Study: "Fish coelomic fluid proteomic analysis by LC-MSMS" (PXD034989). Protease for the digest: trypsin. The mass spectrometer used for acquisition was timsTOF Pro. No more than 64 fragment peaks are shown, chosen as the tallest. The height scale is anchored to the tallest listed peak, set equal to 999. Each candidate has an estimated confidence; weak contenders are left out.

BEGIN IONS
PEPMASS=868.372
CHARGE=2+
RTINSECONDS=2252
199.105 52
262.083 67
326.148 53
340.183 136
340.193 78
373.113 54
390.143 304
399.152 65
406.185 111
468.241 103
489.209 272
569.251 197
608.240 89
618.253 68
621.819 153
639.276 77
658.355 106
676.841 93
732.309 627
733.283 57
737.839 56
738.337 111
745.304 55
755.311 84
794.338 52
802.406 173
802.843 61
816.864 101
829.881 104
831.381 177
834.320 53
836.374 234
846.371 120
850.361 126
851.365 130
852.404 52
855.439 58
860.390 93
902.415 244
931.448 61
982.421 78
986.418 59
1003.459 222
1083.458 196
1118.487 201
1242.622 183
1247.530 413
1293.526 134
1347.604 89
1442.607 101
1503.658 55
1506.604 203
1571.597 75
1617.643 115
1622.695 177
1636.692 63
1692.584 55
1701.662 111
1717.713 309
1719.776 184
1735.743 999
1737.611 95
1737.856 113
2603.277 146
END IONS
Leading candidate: NM[Oxidation]RAEDTAVYYC[Carbamidomethyl]AR, fairly confident
Mods: oxidation on M2 and carbamidomethylation on C12
Molecular formula: C71H110N22O25S2
Monoisotopic mass: 1734.7454 Da
Protein: Ig heavy chain Mem5-like (LOC113072693, A0A6P6MYM5)
Location: 100-113
Peak identities: 1735.743 is precursor+ | 732.309 is y5+ | 1247.530 is y10+ | 902.415 is y7+ | 836.374 is precursor-CH4SO++ | 1003.459 is y8+ | 1118.487 is y9+ | 569.251 is y4+ | 831.381 is y6+ | 406.185 is y3+ | 262.083 is b2+ | 802.843 is y13-NH3++ | 986.418 is b9-H2O+ | 733.283 is b6+ | 737.839 is y12++